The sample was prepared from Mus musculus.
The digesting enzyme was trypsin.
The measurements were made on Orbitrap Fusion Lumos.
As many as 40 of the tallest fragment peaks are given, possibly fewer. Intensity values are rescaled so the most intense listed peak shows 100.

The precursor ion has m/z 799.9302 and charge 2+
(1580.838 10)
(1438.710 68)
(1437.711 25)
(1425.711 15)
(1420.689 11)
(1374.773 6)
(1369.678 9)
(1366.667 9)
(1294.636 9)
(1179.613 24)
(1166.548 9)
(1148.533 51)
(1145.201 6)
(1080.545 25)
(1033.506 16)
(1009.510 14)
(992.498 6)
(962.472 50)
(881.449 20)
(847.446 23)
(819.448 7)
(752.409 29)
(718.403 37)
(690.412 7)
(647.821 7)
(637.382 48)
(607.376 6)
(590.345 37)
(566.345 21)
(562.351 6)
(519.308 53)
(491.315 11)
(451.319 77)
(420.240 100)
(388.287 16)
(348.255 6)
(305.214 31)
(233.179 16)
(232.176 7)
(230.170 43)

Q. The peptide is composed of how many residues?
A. The peptide has 9 residues.

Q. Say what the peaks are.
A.
m/z 420.240: b1
m/z 451.319: y1
m/z 519.308: b2
m/z 1148.533: b8
m/z 962.472: b6
m/z 637.382: y3
m/z 718.403: b4
m/z 590.345: b3
m/z 305.214: tag ion
m/z 752.409: y4
m/z 1080.545: y7
m/z 1179.613: y8
m/z 847.446: b5
m/z 566.345: y2
m/z 881.449: y5
m/z 1033.506: b7
m/z 1009.510: y6
m/z 491.315: a2
m/z 819.448: a5
m/z 690.412: a4
m/z 562.351: a3

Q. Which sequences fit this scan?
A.
1. (tmtpro)-DVAQEDADK(tmtpro) - 99%

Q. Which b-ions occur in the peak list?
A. b1, b2, b3, b4, b5, b6, b7 and b8.